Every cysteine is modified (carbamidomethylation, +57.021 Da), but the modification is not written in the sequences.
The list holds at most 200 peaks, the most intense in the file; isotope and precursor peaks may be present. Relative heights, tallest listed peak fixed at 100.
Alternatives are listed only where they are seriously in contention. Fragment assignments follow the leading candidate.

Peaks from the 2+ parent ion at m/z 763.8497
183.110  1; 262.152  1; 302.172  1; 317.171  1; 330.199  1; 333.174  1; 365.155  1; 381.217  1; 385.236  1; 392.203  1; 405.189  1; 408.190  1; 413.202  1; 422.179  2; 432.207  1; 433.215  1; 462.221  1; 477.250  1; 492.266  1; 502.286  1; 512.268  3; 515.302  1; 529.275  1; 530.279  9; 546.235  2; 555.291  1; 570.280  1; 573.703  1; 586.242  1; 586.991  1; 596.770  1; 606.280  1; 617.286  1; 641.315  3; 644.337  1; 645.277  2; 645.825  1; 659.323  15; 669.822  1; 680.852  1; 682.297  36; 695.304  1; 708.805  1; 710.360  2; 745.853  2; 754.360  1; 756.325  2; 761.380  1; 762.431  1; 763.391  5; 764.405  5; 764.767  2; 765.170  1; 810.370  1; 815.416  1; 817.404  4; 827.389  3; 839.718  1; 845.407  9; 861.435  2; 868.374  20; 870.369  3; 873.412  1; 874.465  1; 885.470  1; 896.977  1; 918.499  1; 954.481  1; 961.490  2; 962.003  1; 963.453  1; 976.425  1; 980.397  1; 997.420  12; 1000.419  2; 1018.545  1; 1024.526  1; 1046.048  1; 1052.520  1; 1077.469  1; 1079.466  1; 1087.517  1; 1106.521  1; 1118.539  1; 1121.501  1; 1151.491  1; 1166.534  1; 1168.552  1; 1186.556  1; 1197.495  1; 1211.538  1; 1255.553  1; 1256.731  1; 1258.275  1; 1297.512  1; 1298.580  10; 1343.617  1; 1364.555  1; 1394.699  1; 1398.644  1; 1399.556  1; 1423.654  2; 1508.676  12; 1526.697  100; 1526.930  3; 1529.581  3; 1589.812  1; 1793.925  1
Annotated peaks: 262.152 = y2, 302.172 = int. SK[+86.0368], 422.179 = y3, 502.286 = a4, 512.268 = b4-H2O, 530.279 = b4, 546.235 = int. DSK[+86.0368]E, 606.280 = y8²⁺, 641.315 = b5-H2O, 659.323 = b5, 682.297 = y5, 817.404 = a6, 827.389 = b6-H2O, 845.407 = b6, 868.374 = y6, 980.397 = y7-NH3, 997.420 = y7, 1087.517 = b8-H2O, 1211.538 = y8, 1298.580 = y9, 1526.697 = prec
Interpretation: LDSK[+86.0368]EWPYCSR
Confidence in the match: very likely, 90%
Formula: C67H99N17O22S
Precursor error: -1.5 ppm
Protein match: Syntaxin-binding protein 3 (Stxbp3, Q60770)
Residues: 490-500
Neutral mass: 1525.685 Da
Order not fixed by the main ion series: L1-D2, P7-Y8, S10-R11

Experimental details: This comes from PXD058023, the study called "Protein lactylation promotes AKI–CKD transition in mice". Material from Mus musculus was analysed. The study asks whether protein lactylation drives the transition from acute kidney injury to chronic kidney disease in mice. Severe and moderate ischemic AKI models (35 or 25 min bilateral renal ischemia) were compared, and the lactylome of kidney tissue was profiled over time after injury. Sample details: material: kidney. The digest was prepared with trypsin. Which instrument? timsTOF Pro. These are deconvoluted peaks, so an ion of higher charge, the precursor included, can appear at its 1+ m/z.